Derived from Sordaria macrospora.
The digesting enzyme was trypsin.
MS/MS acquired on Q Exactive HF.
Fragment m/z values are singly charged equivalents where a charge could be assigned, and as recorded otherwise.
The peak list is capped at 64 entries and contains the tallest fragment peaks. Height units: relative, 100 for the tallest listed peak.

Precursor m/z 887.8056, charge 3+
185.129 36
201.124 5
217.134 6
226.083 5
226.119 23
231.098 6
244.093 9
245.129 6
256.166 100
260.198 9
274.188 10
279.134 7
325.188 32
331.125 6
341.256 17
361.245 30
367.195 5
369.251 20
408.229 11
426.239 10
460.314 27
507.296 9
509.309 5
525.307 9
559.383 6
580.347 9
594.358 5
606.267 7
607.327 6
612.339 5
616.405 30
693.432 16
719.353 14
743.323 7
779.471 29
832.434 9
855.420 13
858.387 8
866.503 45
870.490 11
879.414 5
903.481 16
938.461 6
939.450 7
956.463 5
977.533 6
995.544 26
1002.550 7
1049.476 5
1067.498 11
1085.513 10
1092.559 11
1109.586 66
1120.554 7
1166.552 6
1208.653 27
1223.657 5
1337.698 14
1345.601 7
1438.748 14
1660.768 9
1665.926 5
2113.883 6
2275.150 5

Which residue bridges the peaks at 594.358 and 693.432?
Between the peaks lies a gap of 99.074, matching valine (V), for which the residue mass is 99.068.

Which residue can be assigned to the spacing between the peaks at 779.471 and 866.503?
Here the gap is 87.032, a match for serine (S) with its residue mass of 87.032.

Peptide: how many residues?
It has 25 residues.

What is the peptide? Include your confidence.
1. AIALPQVTVSNETEVNESYGVVTLK [99%]

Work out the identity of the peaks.
185.129: b2, 201.124: internal VT, 226.083: internal NE-H2O, 226.119: internal PQ, 231.098: internal ET, 244.093: internal NE, 256.166: b3, 260.198: y2, 325.188: internal PQV, 331.125: internal SNE, 341.256: a4, 361.245: y3, 369.251: b4, 426.239: internal PQVT, 460.314: y4, 525.307: internal PQVTV, 559.383: y5, 594.358: b6, 612.339: internal PQVTVS, 616.405: y6, 693.432: b7, 779.471: y7, 866.503: y8, 977.533: y9-H2O, 995.544: y9, 1092.559: y10-NH3, 1109.586: y10, 1208.653: y11, 1223.657: b12, 1337.698: y12, 1438.748: y13, 2275.150: y21-H2O

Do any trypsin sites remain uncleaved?
Missed cleavages: none.

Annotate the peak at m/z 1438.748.
For m/z 1438.748, the assignment is y13: the last 13 residues (TEVNESYGVVTLK), charge 1+.

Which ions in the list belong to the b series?
b2, b3, b4, b6, b7 and b12.